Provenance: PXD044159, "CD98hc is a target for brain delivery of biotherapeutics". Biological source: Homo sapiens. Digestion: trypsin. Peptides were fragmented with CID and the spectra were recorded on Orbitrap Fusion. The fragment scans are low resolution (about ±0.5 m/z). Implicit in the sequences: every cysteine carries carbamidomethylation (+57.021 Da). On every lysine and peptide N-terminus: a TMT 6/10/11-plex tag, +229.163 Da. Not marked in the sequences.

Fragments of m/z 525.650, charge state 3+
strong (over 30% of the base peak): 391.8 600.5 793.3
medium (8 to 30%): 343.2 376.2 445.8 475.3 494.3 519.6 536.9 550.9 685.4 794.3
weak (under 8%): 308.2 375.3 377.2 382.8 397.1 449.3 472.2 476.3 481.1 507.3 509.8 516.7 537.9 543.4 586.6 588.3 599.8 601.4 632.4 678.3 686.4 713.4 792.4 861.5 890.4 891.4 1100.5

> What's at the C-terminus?
Lysine [K].

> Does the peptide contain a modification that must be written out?
No modifications to list.

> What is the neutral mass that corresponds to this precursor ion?
It is 1573.928 Da, since (m/z − 1.00728) × 3 gives that value.

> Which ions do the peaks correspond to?
y1	376.2
y2	475.3
y3	588.3
y4	685.4
y4^2	343.2
y5^2	391.8
b4	793.3
b5	890.4
b5^2	445.8
b6^2	494.3
b7^2	550.9
b8^2	600.5
parent-18^3	519.6
y1 isotope	377.2
y2 isotope	476.3
y4 isotope	686.4
b4 isotope	794.3
b5 isotope	891.4

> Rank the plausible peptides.
VYWDPPLVK
ID confidence: 0.99

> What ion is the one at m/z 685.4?
Ion y4 is the peak at m/z 685.4: the last 4 residues (PLVK), charge 1+.

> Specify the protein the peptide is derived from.
Sushi repeat-containing protein SRPX2 (SRPX2, O60687), residues 203 to 211.

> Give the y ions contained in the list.
y1, y2, y3, y4 and y5.